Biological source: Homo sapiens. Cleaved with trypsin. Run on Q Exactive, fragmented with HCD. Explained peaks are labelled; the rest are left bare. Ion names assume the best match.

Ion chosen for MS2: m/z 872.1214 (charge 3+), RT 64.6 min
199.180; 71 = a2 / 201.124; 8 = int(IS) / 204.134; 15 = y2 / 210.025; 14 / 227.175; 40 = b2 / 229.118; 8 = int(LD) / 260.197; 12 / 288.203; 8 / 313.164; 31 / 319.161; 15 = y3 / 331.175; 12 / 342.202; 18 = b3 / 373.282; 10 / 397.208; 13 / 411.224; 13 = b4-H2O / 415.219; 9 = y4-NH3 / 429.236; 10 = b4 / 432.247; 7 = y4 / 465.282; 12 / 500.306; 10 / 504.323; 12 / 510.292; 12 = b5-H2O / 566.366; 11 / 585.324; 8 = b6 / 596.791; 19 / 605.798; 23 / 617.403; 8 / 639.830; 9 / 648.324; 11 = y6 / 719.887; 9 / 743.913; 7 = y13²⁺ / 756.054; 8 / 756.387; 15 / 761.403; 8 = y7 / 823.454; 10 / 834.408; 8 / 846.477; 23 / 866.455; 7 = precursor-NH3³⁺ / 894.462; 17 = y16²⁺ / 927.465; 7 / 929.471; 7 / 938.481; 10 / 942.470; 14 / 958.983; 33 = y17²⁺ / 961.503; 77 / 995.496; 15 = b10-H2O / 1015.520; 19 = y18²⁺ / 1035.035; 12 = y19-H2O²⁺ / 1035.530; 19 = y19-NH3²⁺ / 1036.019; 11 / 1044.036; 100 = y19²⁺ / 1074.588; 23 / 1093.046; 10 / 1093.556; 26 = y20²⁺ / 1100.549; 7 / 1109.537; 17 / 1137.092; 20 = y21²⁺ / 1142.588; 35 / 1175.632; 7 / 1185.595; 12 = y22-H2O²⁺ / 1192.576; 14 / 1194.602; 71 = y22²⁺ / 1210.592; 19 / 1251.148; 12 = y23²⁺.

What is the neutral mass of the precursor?
The neutral mass is 2613.342 Da, from (m/z − 1.00728) × 3.

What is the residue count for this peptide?
Number of residues: 24.

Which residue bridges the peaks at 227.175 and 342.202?
The spacing of 115.027 matches aspartate (D), whose residue mass is 115.027.

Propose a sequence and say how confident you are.
ILDSVGIEADDDRLNKVISELN[+0.9840]GK
Certainty: high, 98%

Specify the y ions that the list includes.
y2, y3, y4, y6, y7, y13, y16, y17, y18, y19, y20, y21, y22 and y23.